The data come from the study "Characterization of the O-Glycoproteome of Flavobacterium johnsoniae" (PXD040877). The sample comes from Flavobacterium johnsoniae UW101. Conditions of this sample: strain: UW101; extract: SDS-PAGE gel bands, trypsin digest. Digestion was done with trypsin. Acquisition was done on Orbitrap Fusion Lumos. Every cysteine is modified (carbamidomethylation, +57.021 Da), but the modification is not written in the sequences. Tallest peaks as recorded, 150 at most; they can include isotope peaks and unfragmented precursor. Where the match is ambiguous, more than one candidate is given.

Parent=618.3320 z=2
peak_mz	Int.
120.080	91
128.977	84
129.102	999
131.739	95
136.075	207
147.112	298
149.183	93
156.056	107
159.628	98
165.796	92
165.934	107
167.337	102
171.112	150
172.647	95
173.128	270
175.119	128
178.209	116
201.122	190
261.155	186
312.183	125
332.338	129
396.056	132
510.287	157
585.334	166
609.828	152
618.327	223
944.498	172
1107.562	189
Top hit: KYENDVLLNK
Probability: 90%
Modifications: none
Precursor mass error: -5.1 ppm
Protein match: Response regulator receiver protein (Fjoh_1291, A5FKE6)
Position in protein: 385-394
Organism: Flavobacterium johnsoniae
Precursor neutral mass: 1234.649 Da
Annotated peaks: [(129.102, "y1-H2O"), (147.112, "y1"), (136.075, "imm Y"), (1107.562, "y9"), (261.155, "y2"), (944.498, "y8"), (609.828, "precursor-NH3++")]